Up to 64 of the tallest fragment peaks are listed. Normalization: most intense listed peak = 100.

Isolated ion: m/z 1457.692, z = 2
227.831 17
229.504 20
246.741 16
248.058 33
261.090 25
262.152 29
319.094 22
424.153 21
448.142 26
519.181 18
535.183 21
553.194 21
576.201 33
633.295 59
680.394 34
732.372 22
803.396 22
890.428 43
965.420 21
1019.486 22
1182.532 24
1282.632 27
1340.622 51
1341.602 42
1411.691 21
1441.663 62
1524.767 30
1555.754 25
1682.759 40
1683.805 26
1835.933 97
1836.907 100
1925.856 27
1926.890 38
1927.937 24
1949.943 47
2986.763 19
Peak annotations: 424.153: b3, 535.183: b4-H2O, 553.194: b4, 680.394: y6, 965.420: b8, 1282.632: y11, 1411.691: y12, 1524.767: y13, 1835.933: y16, 1949.943: y17
Top hit: EYMEVEALNPDVIEDNMLEGLTVYK
Confidence: good, 90%
Formula: C128H200N28O45S2
Calculated mass: 2913.3664 Da
Explained intensity: 28%
Bonds covered: 8 of 24
Precursor neutral mass: 2913.369 Da
Residues whose order the peaks leave open: E1-M3, V5-L8, P10-V12, D15-E19, G20-K25

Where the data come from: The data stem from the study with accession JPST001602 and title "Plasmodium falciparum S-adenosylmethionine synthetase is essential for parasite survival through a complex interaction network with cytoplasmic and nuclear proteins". The sample: organism: Plasmodium falciparum; strain: NF54; extract: streptavidin pull-down of biotinylated proteins; method: nanoLC-MS/MS Orbitrap Exploris 480 DDA positive mode. Proteolytic enzyme: trypsin. Fragmentation type: HCD.